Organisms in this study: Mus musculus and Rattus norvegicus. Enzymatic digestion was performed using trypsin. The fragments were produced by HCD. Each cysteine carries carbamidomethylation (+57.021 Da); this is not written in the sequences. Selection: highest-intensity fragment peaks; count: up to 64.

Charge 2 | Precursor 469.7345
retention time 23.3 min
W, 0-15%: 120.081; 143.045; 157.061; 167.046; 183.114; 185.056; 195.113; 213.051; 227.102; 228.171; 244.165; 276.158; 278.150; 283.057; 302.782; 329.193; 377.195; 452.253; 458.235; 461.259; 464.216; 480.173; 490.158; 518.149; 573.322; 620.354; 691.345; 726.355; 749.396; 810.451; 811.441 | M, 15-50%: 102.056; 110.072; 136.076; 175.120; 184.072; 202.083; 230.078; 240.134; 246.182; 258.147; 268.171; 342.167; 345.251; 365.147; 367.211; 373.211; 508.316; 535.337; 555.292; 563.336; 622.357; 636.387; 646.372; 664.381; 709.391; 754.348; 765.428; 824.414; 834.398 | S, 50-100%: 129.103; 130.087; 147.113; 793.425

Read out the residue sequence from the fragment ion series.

Converting the precursor at m/z 469.7345 (2+) to neutral mass gives 937.454 Da.

y ladder as read from the C-terminus, with water plus a proton (19.018) as the base:
y1 147.113: +128.095 = K
y2 246.182: +99.069 = V
y3 345.251: +99.069 = V
y4 508.316: +163.065 = Y
y5 622.357: +114.041 = N
y6 709.391: +87.034 = S
y7 824.414: +115.023 = D
From the end of the y ladder to the whole peptide (MH+): 114.05 = N

Spectrum assigned to NDSNYVVK (calc. 937.451 Da).

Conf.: secure
Assignments:
| m/z | ion |
|---|---|
| 147.113 | y(1) |
| 129.103 | y(1)-H2O |
| 130.087 | y(1)-NH3 |
| 246.182 | y(2) |
| 136.076 | immonium Y |
| 202.083 | a(2) |
| 709.391 | y(6) |
| 365.147 | int SNY |
| 345.251 | y(3) |
| 230.078 | b(2) |
| 824.414 | y(7) |
| 622.357 | y(5) |
| 508.316 | y(4) |
| 464.216 | int SNYV |
| 228.171 | y(2)-H2O |
| 213.051 | b(2)-NH3 |
| 480.173 | int DSNY |